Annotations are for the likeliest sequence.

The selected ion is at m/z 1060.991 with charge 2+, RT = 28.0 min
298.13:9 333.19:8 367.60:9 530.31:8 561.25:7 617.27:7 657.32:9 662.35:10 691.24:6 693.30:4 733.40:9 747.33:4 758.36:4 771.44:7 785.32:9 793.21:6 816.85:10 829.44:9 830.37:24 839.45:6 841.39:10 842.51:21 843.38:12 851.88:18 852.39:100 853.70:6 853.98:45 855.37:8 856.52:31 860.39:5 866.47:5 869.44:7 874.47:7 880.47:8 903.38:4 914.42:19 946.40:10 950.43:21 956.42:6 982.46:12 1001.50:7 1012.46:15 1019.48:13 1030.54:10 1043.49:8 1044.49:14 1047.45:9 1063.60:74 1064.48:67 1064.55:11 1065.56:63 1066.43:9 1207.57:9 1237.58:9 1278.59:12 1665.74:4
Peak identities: 333.19 is y(3), 950.43 is y(11), 1207.57 is y(14), 1278.59 is y(15), 1665.74 is y(19), 657.32 is b(7), 843.38 is b(9), 914.42 is b(10)
Ranked matches:
1. TGPISSNDAASGLGNASSGGSSAR 0.90
Modified residues: none | Elemental formula: C82H137N29O37 | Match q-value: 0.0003 | Measured neutral mass: 2119.967 Da | Order taken from the database: T1-S5, S6-N7, D8-A9, S11-L13, G14-S21, S22-R24

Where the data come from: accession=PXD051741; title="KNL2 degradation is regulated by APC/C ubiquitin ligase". The material is from Arabidopsis thaliana. Sample conditions: extract: IgG bead affinity purification, in-gel tryptic digest. The protease used was trypsin. What were the spectra measured on? maXis.